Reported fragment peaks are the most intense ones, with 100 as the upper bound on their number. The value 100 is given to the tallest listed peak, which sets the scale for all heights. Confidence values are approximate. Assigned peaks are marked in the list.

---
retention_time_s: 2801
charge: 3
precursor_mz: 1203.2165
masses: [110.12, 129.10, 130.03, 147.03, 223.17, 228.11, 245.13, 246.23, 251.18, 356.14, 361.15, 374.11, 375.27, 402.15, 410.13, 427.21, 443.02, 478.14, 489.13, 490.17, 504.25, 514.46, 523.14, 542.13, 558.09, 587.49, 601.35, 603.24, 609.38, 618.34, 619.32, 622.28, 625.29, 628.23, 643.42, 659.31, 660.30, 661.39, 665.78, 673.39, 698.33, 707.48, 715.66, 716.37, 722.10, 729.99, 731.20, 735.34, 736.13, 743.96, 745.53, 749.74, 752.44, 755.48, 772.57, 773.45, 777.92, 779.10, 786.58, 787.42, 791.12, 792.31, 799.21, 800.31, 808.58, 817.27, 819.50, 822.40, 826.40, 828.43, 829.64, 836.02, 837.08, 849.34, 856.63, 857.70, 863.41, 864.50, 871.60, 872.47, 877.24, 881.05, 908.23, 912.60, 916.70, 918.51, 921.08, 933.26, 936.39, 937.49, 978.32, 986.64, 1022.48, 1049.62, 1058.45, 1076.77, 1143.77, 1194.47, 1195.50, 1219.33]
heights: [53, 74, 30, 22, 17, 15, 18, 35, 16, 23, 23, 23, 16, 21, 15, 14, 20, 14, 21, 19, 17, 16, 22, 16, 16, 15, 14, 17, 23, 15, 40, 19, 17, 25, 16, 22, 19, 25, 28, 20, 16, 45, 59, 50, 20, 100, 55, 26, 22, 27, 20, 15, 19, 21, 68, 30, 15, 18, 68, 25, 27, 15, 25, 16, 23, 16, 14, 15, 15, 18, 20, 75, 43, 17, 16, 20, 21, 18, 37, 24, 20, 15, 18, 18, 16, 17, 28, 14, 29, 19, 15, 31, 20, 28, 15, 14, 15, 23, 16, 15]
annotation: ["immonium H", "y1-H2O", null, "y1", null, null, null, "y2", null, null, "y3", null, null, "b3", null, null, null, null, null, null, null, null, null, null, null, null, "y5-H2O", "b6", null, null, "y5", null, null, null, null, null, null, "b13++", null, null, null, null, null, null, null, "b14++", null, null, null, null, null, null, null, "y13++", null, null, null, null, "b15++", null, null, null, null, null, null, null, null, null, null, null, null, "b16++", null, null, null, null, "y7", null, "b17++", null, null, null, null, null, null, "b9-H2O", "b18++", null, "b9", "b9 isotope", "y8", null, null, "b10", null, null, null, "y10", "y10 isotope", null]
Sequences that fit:
1. LKC[+57.0215]GSGPVHISGQHLVAVEEDAESEDEDEEDVK [very strong, 99%]
Chemical formula: C149H235N41O61S
Monoisotopic mass: 3606.6268 Da
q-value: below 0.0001
Protein's organism: Mus musculus

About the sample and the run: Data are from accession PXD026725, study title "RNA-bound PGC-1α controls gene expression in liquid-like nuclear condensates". Species sampled: Mus musculus. C2C12 myotube nuclear extracts incubated with His-tagged PGC-1α CTD (or no bait), RNase A or RNasin pretreatment; His pull-down, TCA precipitation, trypsin digest, C18 cleanup; nanoLC-MS/MS DDA on Orbitrap Fusion Lumos; Progenesis export. Proteolysis was carried out with trypsin. MS2 resolution: low (0.5 m/z tolerance).